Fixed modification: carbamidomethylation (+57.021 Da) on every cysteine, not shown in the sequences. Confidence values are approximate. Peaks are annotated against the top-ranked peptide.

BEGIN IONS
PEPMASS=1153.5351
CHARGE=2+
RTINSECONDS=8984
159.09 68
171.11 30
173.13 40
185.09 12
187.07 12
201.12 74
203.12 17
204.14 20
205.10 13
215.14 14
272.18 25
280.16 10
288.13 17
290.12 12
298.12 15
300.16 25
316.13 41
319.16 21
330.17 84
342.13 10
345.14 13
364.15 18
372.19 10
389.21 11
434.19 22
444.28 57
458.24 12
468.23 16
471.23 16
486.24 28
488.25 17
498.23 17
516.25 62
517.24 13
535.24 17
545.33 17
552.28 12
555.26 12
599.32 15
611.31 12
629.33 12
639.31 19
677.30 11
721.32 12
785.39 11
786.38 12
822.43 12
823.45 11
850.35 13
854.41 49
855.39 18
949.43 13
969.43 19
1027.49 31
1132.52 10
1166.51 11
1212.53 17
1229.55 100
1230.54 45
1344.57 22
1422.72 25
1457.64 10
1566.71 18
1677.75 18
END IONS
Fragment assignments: 389.21 is y3 | 552.28 is y4 | 639.31 is y5 | 854.41 is y8 | 969.43 is y9 | 1229.55 is y11 | 1344.57 is y12 | 1677.75 is y15 | 201.12 is b2 | 330.17 is b3 | 516.25 is b4 | 629.33 is b5 | 1566.71 is b14 | 372.19 is y3-NH3 | 1212.53 is y11-NH3 | 498.23 is b4-H2O | 173.13 is a2 | 488.25 is a4 | 171.11 is int IG | 288.13 is int EW-CO | 298.12 is int EW-H2O | 316.13 is int EW | 486.24 is int EWIG | 159.09 is immonium W
Peptide: SLEWIGYIDPYN[Deamidated]GGTSYNQK (prob. 0.95)
Matched intensity: 54%; Bond coverage: 12 of 19; Precursor neutral mass: 2305.056 Da; Order taken from the database: S1-L2, G6-I8, P10-Y11, N18-K20

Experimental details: Enzyme: trypsin. MS2 spectra: HCD, acquired on Q Exactive HF.